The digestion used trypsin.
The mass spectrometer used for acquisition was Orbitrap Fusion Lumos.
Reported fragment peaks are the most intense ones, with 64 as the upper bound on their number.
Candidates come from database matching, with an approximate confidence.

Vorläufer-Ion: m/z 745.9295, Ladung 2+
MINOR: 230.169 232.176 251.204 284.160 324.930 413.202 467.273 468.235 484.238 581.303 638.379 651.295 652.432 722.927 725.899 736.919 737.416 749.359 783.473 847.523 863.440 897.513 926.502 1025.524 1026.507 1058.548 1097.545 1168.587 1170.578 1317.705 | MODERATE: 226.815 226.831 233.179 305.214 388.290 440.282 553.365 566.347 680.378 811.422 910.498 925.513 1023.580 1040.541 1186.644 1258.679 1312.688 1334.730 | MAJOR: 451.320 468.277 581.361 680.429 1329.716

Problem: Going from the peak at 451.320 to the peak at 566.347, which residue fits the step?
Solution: The gap comes to 115.027. The residue that fits is aspartate (D), residue mass 115.027.

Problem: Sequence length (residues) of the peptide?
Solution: The peptide is 7 residues long.

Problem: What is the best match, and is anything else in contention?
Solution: [TMTpro]-YIVMNDK[TMTpro] (99%)

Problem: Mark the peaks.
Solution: 305.214 (whole tag), 440.282 (a1), 451.320 (y1), 468.277 (b1), 553.365 (a2), 566.347 (y2), 581.361 (b2), 652.432 (a3), 680.429 (b3), 736.919 (prec-18^2), 737.416 (prec-17^2), 811.422 (y4), 897.513 (a5), 910.498 (y5), 925.513 (b5), 1023.580 (y6), 1040.541 (b6)

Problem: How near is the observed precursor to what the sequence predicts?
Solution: Theory gives m/z 745.9303; the error is then -1.0 ppm.

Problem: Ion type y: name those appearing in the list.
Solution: y1, y2, y4, y5 and y6.

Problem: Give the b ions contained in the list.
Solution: b1, b2, b3, b5 and b6.

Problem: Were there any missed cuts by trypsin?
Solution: The peptide contains none.